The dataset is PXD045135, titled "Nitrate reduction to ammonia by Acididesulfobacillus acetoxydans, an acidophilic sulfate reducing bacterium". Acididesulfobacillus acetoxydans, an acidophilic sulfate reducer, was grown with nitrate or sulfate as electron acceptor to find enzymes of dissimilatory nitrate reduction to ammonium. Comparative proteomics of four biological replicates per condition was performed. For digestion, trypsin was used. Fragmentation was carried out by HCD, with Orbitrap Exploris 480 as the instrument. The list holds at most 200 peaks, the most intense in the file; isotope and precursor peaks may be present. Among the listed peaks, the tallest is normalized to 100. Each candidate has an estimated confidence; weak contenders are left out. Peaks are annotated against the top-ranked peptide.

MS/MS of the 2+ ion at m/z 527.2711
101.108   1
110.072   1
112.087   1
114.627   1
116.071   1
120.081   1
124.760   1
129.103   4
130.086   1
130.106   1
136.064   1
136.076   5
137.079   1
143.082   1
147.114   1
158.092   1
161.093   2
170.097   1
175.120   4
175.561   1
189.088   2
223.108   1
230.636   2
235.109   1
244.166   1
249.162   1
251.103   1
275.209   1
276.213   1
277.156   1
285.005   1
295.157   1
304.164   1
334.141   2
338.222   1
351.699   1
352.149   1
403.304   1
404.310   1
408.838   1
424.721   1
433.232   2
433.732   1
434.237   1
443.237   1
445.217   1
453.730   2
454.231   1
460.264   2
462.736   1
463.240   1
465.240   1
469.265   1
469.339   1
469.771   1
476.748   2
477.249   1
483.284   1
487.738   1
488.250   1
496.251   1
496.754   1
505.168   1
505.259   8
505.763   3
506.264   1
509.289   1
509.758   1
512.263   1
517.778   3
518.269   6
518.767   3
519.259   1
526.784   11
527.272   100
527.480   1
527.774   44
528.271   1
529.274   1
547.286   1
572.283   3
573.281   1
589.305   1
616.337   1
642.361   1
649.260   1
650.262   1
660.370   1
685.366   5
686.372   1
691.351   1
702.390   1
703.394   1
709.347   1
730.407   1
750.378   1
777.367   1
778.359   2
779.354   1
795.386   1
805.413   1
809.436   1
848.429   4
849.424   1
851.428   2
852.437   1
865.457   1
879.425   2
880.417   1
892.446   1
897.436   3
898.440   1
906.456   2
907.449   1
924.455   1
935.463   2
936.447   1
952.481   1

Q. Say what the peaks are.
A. 527.272 prec 2+, 527.774 prec 2+ isotope, 518.269 prec-H2O 2+, 136.076 imm Y, 685.366 y5-NH3, 848.429 y6-NH3, 175.120 y1, 518.767 prec-H2O 2+ isotope, 572.283 y4-NH3, 476.748 y7 2+, 189.088 b2, 433.232 y6 2+, 161.093 a2, 879.425 b7, 334.141 b3-H2O, 935.463 y7-NH3, 460.264 y3, 851.428 a7, 686.372 y5-NH3 isotope, 424.721 y6-NH3 2+, 477.249 y7 2+ isotope, 112.087 imm R-NH3, 443.237 y3-NH3, 750.378 b6, 223.108 int SY-CO, 352.149 b3, 702.390 y5, 589.305 y4, 304.164 y2, 351.699 y5 2+, 433.732 y6 2+ isotope, 249.162 int YL-CO, 852.437 a7 isotope, 528.271 prec 2+ 2nd isotope, 865.457 y6, 465.240 b4, 277.156 int YL, 251.103 int SY, 573.281 y4-NH3 isotope, 434.237 y6 2+ 2nd isotope, 295.157 y4 2+, 952.481 y7, 703.394 y5 isotope, 137.079 imm Y isotope, 158.092 y1-NH3

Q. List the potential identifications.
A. {"TSYLERER": "99%"}

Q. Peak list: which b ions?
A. b2, b3, b4, b6 and b7.

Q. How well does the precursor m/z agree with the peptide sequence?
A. Error in ppm: +2.4 (calculated m/z 527.2698).

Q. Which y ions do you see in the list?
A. y1, y2, y3, y4, y5, y6 and y7.